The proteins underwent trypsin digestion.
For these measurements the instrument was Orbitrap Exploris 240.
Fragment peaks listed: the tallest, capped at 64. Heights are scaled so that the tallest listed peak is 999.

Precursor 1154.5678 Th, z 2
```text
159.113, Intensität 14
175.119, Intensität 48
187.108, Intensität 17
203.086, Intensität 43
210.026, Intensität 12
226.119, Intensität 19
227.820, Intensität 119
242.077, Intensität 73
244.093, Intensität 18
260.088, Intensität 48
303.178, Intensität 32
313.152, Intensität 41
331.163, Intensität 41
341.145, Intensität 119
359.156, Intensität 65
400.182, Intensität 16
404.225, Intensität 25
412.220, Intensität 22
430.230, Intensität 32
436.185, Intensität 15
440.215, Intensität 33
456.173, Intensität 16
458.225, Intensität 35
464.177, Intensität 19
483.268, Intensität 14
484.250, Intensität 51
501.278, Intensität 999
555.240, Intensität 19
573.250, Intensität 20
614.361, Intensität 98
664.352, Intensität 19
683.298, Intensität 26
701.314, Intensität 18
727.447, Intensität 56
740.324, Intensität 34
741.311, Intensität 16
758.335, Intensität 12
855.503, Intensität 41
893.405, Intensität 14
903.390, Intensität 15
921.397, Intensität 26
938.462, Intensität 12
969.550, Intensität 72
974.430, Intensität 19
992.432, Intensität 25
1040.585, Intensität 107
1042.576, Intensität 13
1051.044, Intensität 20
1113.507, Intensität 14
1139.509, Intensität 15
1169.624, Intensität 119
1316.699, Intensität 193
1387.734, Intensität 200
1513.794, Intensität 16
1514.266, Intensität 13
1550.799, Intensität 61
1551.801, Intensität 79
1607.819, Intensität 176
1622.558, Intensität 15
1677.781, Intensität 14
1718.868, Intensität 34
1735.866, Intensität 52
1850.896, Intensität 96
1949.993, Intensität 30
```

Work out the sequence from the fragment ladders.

Given a precursor m/z of 1154.5678 and a charge of 2+, the neutral mass equals 2307.121 Da.

In the y series, reading runs from the C-terminus and begins at water plus a proton (19.018):
y1 175.119: +156.101 = R
y? 303.178: +128.059 = maybe Q, or A + G; order not shown
y? 404.225: +101.047 = T
y? 501.278: +97.053 = P
y? 614.361: +113.083 = L/I
y? 727.447: +113.086 = L/I
y? 855.503: +128.056 = Q
y? 969.550: +114.047 = N
y? 1040.585: +71.035 = A
y? 1169.624: +129.039 = E
y? 1316.699: +147.075 = F
y? 1387.734: +71.035 = A
y? 1550.799: +163.065 = Y
y? 1607.819: +57.020 = G
y? 1735.866: +128.047 = Q
y? 1850.896: +115.030 = D
What is left from the last y ion to MH+: 457.23 = an unassigned stretch

b series, N-terminal residue first, counted from a proton (1.007):
b? 260.088: +259.081 = maybe M + Q; order not shown
b? 359.156: +99.068 = V
b? 458.225: +99.069 = V
b? 573.250: +115.025 = D
b? 701.314: +128.064 = Q
b? 758.335: +57.021 = G
b? 921.397: +163.062 = Y
b? 992.432: +71.035 = A
b? 1139.509: +147.077 = F

Combined: [259.081]VVDQGYAFEANQLLPT[128.059]R. These steps give only the mass of each gap. Read L as L or I.

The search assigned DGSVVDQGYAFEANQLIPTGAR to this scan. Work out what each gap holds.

Gap 259.081 -> DGS (259.080)
Gap 128.059 -> GA (128.059)
Total: 2307.113 Da calculated, 2307.121 Da from the precursor.

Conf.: 0.99
Fragment assignments:
  159.113 int. SV-CO
  175.119 y1
  187.108 int. SV
  242.077 b3-H2O
  244.093 int. DQ
  260.088 b3
  303.178 y3
  331.163 a4
  341.145 b4-H2O
  359.156 b4
  400.182 int. VDQG
  404.225 y4
  430.230 a5
  440.215 b5-H2O
  458.225 b5
  464.177 int. DQGY
  483.268 y5-H2O
  484.250 y5-NH3
  501.278 y5
  555.240 b6-H2O
  573.250 b6
  614.361 y6
  683.298 b7-H2O
  701.314 b7
  727.447 y7
  740.324 b8-H2O
  741.311 b8-NH3
  758.335 b8
  855.503 y8
  893.405 a9
  903.390 b9-H2O
  921.397 b9
  969.550 y9
  974.430 b10-H2O
  992.432 b10
  1040.585 y10
  1139.509 b11
  1169.624 y11
  1316.699 y12
  1387.734 y13
  1550.799 y14
  1551.801 y14 isotope
  1607.819 y15
  1718.868 y16-NH3
  1735.866 y16
  1850.896 y17
  1949.993 y18